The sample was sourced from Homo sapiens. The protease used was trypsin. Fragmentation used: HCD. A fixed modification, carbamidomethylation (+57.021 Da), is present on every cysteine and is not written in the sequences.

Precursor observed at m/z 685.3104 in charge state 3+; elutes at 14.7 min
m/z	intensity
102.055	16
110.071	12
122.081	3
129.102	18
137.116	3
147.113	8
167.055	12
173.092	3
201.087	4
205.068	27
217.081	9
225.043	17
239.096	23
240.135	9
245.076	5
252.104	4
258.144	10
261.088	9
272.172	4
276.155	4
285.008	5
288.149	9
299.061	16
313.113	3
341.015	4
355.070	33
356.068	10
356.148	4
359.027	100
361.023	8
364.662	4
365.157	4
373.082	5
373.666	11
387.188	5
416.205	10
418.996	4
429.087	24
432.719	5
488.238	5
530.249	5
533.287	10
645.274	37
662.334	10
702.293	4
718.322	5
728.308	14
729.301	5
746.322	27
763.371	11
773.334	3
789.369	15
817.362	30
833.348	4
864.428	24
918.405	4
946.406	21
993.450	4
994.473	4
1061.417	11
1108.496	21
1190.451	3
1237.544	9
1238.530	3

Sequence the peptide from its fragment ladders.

A precursor at m/z 685.3104 with charge 3+ means a neutral mass of 2052.909 Da.

y-ion ladder, read starting at the C-terminus, from H2O plus a proton (19.018):
y1 147.113: +128.095 = K
y2 276.155: +129.042 = E
y4 533.287: +257.132 = possibly A + W, or E + K, or R + T
y5 662.334: +129.047 = E
y6 763.371: +101.037 = T
y7 864.428: +101.057 = T
y9 1108.496: +244.068 = possibly D + E
y10 1237.544: +129.048 = E
Delta mass, final y ion to intact peptide (MH+): 816.37 = a stretch of undetermined residues

The b-ion series, read from the N-terminus, with a start of 1.007 (one proton):
b2 288.149: +287.142 = possibly M + R, or T + W
b3 416.205: +128.056 = Q
b4 530.249: +114.044 = N
b5 645.274: +115.025 = D
b6 746.322: +101.048 = T
b7 817.362: +71.040 = A
b8 946.406: +129.044 = E
b9 1061.417: +115.011 = a mass that would fit D

Across the two ladders, b 1061.417 to the complement of y 864.428: 129.08 = E

Reading, N- to C-terminus: (287.142 Da)QNDTAE(115.011 Da)ETTE(257.132 Da)EK (unresolved stretches are given as masses).

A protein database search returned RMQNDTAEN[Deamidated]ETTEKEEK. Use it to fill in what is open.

- RM: calculated 287.142, observed 287.142
- N[Deamidated]: calculated 115.027, observed 115.011
- KE: calculated 257.138, observed 257.132
Its calculated mass is 2052.891 Da, and the precursor gives 2052.909.

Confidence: secure, 98%
Annotation: 147.113 -> y1; 276.155 -> y2; 533.287 -> y4; 662.334 -> y5; 763.371 -> y6; 864.428 -> y7; 432.719 -> y7++; 1108.496 -> y9; 1237.544 -> y10; 288.149 -> b2; 416.205 -> b3; 530.249 -> b4; 645.274 -> b5; 746.322 -> b6; 373.666 -> b6++; 817.362 -> b7; 946.406 -> b8; 1061.417 -> b9; 129.102 -> y1-H2O; 258.144 -> y2-H2O; 387.188 -> y3-H2O; 488.238 -> y8-H2O++; 728.308 -> b6-H2O; 729.301 -> b6-NH3; 364.662 -> b6-H2O++; 365.157 -> b6-NH3++; 789.369 -> a7; 918.405 -> a8; 173.092 -> TA internal; 201.087 -> AE internal; 217.081 -> DT internal; 245.076 -> EN[Deamidated] internal; 102.055 -> E immonium